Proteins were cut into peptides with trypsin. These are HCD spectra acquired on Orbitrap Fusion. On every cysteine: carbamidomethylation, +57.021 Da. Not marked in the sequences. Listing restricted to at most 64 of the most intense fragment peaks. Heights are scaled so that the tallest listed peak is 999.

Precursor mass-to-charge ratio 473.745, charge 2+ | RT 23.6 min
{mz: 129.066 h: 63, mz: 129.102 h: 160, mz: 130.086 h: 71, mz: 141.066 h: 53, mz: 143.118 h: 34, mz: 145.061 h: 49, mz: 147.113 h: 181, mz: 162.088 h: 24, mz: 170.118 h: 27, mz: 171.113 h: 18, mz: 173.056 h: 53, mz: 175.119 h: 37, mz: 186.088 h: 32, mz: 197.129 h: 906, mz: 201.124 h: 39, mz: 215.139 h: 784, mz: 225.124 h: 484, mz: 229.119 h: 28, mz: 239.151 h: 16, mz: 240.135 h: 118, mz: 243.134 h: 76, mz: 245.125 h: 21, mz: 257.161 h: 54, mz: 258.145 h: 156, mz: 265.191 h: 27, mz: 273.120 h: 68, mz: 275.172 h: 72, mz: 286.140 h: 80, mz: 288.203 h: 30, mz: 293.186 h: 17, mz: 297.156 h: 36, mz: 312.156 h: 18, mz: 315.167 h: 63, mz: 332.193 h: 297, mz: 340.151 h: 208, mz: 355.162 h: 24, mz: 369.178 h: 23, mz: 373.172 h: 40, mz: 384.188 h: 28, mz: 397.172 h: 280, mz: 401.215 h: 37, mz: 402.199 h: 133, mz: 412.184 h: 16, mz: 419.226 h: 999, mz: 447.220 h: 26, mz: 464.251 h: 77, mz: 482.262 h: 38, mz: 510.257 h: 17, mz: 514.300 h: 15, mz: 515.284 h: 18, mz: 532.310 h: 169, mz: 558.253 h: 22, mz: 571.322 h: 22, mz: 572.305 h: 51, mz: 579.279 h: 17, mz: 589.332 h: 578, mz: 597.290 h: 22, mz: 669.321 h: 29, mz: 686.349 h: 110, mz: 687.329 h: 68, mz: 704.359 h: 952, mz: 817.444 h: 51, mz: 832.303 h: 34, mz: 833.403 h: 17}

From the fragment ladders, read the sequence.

The precursor is at m/z 473.745, its charge is 2+, and its neutral mass is 945.475 Da.

Beginning at water plus a proton (19.018), read the y ions from the C-terminus:
y1 147.113: +128.095 = K
y2 275.172: +128.059 = Q
y3 332.193: +57.021 = G
y4 419.226: +87.033 = S
y5 532.310: +113.084 = L/I
y6 589.332: +57.022 = G
y7 704.359: +115.027 = D
y8 817.444: +113.085 = L/I
How far from the last y ion to MH+? 129.04 = E

This spectrum was matched to ELDGLSGQK, which has a computed mass of 945.477 Da. The mass differences alone cannot distinguish L from I.

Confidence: 0.99
Fragment matches: y1-H2O 129.102 | y1-NH3 130.086 | internal GL-CO 143.118 | internal SG 145.061 | y1 147.113 | internal GL 171.113 | internal DG 173.056 | internal GQ 186.088 | internal LS 201.124 | a2 215.139 | b2-H2O 225.124 | internal LD 229.119 | b2 243.134 | y2-H2O 257.161 | y2-NH3 258.145 | internal SGQ 273.120 | y2 275.172 | internal LDG 286.140 | y3-NH3 315.167 | y3 332.193 | b3-H2O 340.151 | internal DGLS 373.172 | b4-H2O 397.172 | y4-H2O 401.215 | y4-NH3 402.199 | y4 419.226 | b5-H2O 510.257 | y5-H2O 514.300 | y5-NH3 515.284 | y5 532.310 | y6-H2O 571.322 | y6-NH3 572.305 | y6 589.332 | b6-H2O 597.290 | y7-H2O 686.349 | y7-NH3 687.329 | y7 704.359 | y8 817.444